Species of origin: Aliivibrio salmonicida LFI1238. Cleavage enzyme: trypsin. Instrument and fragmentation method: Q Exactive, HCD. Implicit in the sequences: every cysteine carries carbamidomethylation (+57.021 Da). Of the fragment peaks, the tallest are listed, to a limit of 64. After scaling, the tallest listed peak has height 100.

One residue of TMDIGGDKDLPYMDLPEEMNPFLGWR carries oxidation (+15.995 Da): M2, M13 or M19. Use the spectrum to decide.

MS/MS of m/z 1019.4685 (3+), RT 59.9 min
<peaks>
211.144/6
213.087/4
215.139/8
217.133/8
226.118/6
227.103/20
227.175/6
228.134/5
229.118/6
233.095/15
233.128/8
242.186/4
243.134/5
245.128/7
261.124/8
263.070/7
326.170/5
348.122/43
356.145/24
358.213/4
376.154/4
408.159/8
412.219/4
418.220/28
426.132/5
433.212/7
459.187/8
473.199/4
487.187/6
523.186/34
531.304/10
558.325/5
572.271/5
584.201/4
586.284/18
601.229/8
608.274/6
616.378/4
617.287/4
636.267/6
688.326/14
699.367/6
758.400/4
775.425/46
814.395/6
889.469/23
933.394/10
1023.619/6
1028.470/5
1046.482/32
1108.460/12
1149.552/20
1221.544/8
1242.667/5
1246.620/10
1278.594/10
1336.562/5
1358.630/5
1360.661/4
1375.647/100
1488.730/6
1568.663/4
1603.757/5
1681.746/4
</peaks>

Take y11++ at 688.326, y9 at 1149.552 and y11 at 1375.647: this evidence fits M13 and not M19. Evidence: b2 at 233.095, b3 at 348.122 and b10 at 1046.482. Fits M13. Does not fit M2. The site of modification is M13; the peptide is TMDIGGDKDLPYM(+15.99)DLPEEMNPFLGWR.

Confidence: 99%
Identified fragments: [(418.220, "y3"), (531.304, "y4"), (775.425, "y6"), (889.469, "y7"), (1149.552, "y9"), (1278.594, "y10"), (1375.647, "y11"), (688.326, "y11++"), (1488.730, "y12"), (1603.757, "y13"), (233.095, "b2"), (348.122, "b3"), (933.394, "b9"), (1046.482, "b10"), (572.271, "b11++"), (1568.663, "b14"), (1681.746, "b15"), (758.400, "y6-NH3"), (1358.630, "y11-NH3"), (1028.470, "b10-H2O"), (211.144, "internal-LP"), (217.133, "internal-PF-CO"), (227.103, "internal-PE"), (228.134, "internal-IGG"), (229.118, "internal-DI"), (233.128, "internal-PY-CO"), (245.128, "internal-PF"), (261.124, "internal-PY"), (263.070, "internal-M(+15.99)D"), (326.170, "internal-DLP"), (356.145, "internal-PEE"), (358.213, "internal-PFL"), (376.154, "internal-M(+15.99)DL"), (408.159, "internal-PYM(+15.99)"), (426.132, "internal-YM(+15.99)D"), (487.187, "internal-PEEM"), (523.186, "internal-PYM(+15.99)D"), (601.229, "internal-PEEMN"), (636.267, "internal-PYM(+15.99)DL")]